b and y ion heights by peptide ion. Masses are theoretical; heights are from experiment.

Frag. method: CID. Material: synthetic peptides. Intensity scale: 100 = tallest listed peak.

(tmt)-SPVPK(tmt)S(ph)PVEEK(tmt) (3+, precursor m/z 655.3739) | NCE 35
317.20/12 b1
376.28/8 y1
415.74/2 y5^2
484.32/10 b5^2
505.32/11 y2
513.32/17 b3
567.82/6 b6^2
610.38/3 b4
634.36/21 y3
665.88/7 b8^2
677.87/19 y7^2
726.40/10 y8^2
730.40/6 b9^2
733.43/1 y4
775.93/31 y9^2
794.92/4 b10^2
824.46/14 y10^2
830.48/100 y5

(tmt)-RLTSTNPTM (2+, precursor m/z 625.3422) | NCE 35
251.11/7 y2
344.22/4 b4^2
348.16/25 y3
386.27/6 b1
394.75/2 b5^2
451.77/70 b6^2
462.20/3 y4
499.36/4 b2
500.29/49 b7^2
550.82/100 b8^2
600.40/5 b3
687.44/3 b4
751.33/1 y7
788.48/6 b5
902.53/77 b6
1100.63/2 b8

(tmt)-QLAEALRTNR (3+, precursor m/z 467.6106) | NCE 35
175.12/6 y1
273.66/1 y4^2
289.16/2 y2
330.20/4 y5^2
358.23/16 b1
365.72/100 y6^2
390.21/12 y3
430.24/1 y7^2
471.31/13 b2
506.31/8 b7^2
522.30/10 y9^2
542.35/17 b3
556.83/4 b8^2
613.86/36 b9^2
671.39/40 b4
742.43/10 b5
855.51/2 b6

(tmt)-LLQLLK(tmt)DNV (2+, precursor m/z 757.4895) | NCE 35
343.25/12 b1
456.34/12 b2
584.40/30 b3
586.37/2 y8^2
641.93/100 b7^2
697.48/10 b4
698.95/20 b8^2
704.41/10 y4
810.57/8 b5
817.50/11 y5
930.58/10 y6
1058.64/8 y7
1171.72/15 y8

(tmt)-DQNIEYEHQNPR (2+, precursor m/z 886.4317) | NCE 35
272.17/7 y2
345.20/35 b1
386.21/7 y3
472.22/2 y7^2
473.26/14 b2
514.27/11 y4
587.30/45 b3
629.80/12 b8^2
651.33/100 y5
693.83/24 b9^2
700.38/39 b4
714.34/3 y11^2
750.85/39 b10^2
780.37/22 y6
799.38/6 b11^2
829.43/76 b5
943.44/72 y7
992.49/35 b6
1072.48/52 y8
1121.53/92 b7
1185.56/24 y9
1258.59/19 b8
1299.61/18 y10
1386.65/14 b9
1427.67/30 y11
1500.69/18 b10
1597.74/6 b11

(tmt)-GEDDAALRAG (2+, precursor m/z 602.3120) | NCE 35
244.15/1 y5^2
287.19/2 b1
303.18/3 y3
394.70/2 y8^2
416.23/10 b2
459.22/3 y9^2
487.30/6 y5
529.28/47 b8^2
531.26/50 b3
558.34/100 y6
564.80/34 b9^2
646.29/82 b4
673.36/38 y7
717.33/10 b5
788.36/30 b6
901.45/9 b7
917.43/2 y9

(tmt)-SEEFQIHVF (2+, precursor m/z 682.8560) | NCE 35
402.21/4 y3
446.24/1 b2
515.30/1 y4
550.78/100 b7^2
575.29/3 b3
600.32/67 b8^2
722.36/1 b4
850.41/11 b5
963.50/34 b6
1100.56/2 b7

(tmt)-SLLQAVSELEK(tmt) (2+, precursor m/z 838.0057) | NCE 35
317.20/19 b1
376.28/51 y1
430.29/37 b2
505.32/26 y2
543.37/52 b3
618.40/65 y3
671.43/71 b4
679.91/2 y10^2
742.47/100 b5
747.45/20 y4
834.48/2 y5
841.53/12 b6
928.57/17 b7
933.55/52 y6
1004.58/62 y7
1057.61/28 b8
1132.64/47 y8
1170.69/19 b9
1245.73/34 y9
1299.74/33 b10
1358.81/13 y10

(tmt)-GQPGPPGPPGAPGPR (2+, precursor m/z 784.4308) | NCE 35
287.19/13 b1
374.71/1 y8^2
415.25/44 b2
426.25/9 y4
451.75/1 y10^2
497.28/2 y5
500.27/8 y11^2
512.30/3 b3
528.78/1 y12^2
554.30/2 y6
569.32/15 b4
577.31/2 y13^2
651.36/4 y7
666.38/4 b5
748.41/11 y8
763.43/4 b6
805.43/5 y9
820.45/9 b7
902.48/11 y10
917.50/1 b8
999.54/22 y11
1056.56/9 y12
1071.58/2 b10
1142.62/19 b11
1153.61/100 y13
1281.67/2 y14
1296.69/1 b13
1393.74/1 b14

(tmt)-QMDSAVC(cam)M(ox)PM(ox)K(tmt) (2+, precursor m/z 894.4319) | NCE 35
358.23/11 b1
376.28/6 y1
489.27/11 b2
604.30/100 b3
620.36/22 y3
691.33/6 b4
762.37/17 b5
927.43/11 y5
1021.46/17 b7
1026.50/6 y6
1168.50/22 b8
1184.57/39 y8
1430.63/11 y10

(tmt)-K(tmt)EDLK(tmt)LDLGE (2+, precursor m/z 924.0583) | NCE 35
587.43/3 b1
651.42/9 b5^2
707.97/7 b6^2
716.47/6 b2
765.48/100 b7^2
822.02/10 b8^2
831.50/22 b3
850.53/9 b9^2
903.53/1 y6
944.58/1 b4
1016.62/14 y7
1131.65/2 y8
1260.69/2 y9

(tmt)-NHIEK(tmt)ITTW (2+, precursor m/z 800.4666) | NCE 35
306.14/1 y2
344.21/20 b1
481.27/34 b2
520.28/2 y4
540.83/90 b5^2
560.33/3 y7^2
594.36/25 b3
597.37/100 b6^2
628.86/5 y8^2
647.90/59 b7^2
698.42/85 b8^2
723.40/46 b4
877.53/35 y5
1006.58/43 y6
1080.66/3 b5
1119.66/28 y7
1193.74/5 b6
1256.72/21 y8
1395.84/1 b8

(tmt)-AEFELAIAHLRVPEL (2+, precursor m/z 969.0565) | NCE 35
301.21/5 b1
358.20/4 y3
430.25/16 b2
432.26/2 y7^2
457.27/9 y4
524.32/1 y9^2
559.84/2 y10^2
577.32/11 b3
606.33/9 b9^2
613.37/15 y5
616.38/1 y11^2
662.88/10 b10^2
706.36/35 b4
726.45/22 y6
740.93/98 b11^2
754.44/5 y13^2
790.46/55 b12^2
818.96/9 y14^2
819.45/32 b5
838.99/50 b13^2
863.51/35 y7
890.48/69 b6
903.51/100 b14^2
934.55/41 y8
1003.57/29 b7
1047.63/28 y9
1074.60/36 b8
1118.67/27 y10
1211.66/9 b9
1231.75/24 y11
1324.75/7 b10
1360.79/10 y12
1480.85/3 b11
1507.86/15 y13
1579.92/6 b12
1636.91/8 y14